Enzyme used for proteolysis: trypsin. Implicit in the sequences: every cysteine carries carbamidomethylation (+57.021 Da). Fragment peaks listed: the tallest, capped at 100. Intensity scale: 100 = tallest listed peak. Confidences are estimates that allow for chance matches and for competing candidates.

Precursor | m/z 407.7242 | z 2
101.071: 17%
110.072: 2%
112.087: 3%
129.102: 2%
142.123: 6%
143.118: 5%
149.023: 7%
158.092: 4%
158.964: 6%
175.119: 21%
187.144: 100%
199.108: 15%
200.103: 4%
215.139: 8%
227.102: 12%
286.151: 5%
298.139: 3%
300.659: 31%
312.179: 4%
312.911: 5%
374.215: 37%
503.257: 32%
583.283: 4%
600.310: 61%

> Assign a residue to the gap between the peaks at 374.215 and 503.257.
gap=129.042; residue=glutamate (E); residue mass=129.043

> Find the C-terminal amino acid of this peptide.
Arginine (R)

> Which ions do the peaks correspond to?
[(175.119, "y1"), (374.215, "y3"), (503.257, "y4"), (600.310, "y5"), (300.659, "y5^2"), (215.139, "b2"), (158.092, "y1-17"), (286.151, "y2-17"), (583.283, "y5-17"), (187.144, "a2"), (199.108, "internal PE-28"), (200.103, "internal AQ"), (227.102, "internal PE"), (298.139, "internal PEA"), (101.071, "imm(Q)"), (112.087, "imm(R-17)")]

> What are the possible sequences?
TLPEAQR 98%

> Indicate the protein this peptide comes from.
Albumin (Alb, P02770), residues 463 to 469.

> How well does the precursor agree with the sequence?
Error in ppm: -0.8 (calculated m/z 407.7245).